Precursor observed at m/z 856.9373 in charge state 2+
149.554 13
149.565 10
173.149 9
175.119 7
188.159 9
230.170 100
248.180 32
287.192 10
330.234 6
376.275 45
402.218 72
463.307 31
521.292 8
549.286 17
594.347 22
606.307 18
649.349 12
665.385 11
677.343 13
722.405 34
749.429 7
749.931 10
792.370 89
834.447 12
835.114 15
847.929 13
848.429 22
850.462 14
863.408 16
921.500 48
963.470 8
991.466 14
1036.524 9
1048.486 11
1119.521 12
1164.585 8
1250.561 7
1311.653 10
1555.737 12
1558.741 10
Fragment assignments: 230.170 (cleaved tag); 287.192 (b1); 376.275 (y1); 402.218 (b2); 463.307 (y2); 521.292 (a3); 549.286 (b3); 594.347 (y3); 606.307 (b4); 649.349 (a5); 665.385 (y4); 677.343 (b5); 722.405 (y5); 792.370 (b6); 847.929 (parent-H2O 2+); 848.429 (parent-NH3 2+); 850.462 (y6); 863.408 (b7); 921.500 (y7); 963.470 (a8); 991.466 (b8); 1036.524 (y8); 1048.486 (b9); 1119.521 (b10); 1164.585 (y10); 1250.561 (b11); 1311.653 (y11)
Best candidate: [TMT6plex]-GDFGADAQGAMSK[TMT6plex] (confidence 0.99)
Calculated mass: 1711.8605 Da
Precursor error: -0.3 ppm
Matched intensity: 82%
Bond coverage: 12 of 12
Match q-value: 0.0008
Precursor neutral mass: 1711.860 Da
Termini: one end was not made by the enzyme

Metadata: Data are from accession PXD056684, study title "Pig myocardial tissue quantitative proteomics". Biological source: Sus scrofa domesticus. Digestion enzyme: trypsin. Which instrument and fragmentation? Orbitrap Fusion and HCD.